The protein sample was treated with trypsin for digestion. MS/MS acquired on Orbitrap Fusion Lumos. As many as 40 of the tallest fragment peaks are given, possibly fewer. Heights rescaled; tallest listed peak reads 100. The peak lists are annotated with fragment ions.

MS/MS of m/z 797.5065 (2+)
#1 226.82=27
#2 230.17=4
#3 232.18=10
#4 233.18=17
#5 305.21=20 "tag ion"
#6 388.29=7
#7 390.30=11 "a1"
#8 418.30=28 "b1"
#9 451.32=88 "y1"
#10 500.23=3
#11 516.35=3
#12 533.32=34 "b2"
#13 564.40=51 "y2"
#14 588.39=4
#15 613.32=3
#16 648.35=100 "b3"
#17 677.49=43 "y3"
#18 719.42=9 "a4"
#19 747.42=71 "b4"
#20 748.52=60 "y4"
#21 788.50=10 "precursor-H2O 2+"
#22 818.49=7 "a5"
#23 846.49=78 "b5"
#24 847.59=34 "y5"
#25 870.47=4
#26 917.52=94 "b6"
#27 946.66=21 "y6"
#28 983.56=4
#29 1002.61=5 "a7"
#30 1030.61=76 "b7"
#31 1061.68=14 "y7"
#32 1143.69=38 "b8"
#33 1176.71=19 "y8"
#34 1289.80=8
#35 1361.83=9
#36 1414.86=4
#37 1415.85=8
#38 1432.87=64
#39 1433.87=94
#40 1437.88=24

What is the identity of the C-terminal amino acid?
Lysine, written K.

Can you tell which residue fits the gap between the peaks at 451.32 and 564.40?
The peaks are 113.08 apart, matching leucine or isoleucine (L/I) with residue mass 113.08.

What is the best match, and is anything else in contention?
(tmtpro)-LDDVVALIK(tmtpro) (confidence 99%)

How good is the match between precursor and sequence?
The theoretical m/z is 797.5072, which gives an error of -0.9 ppm.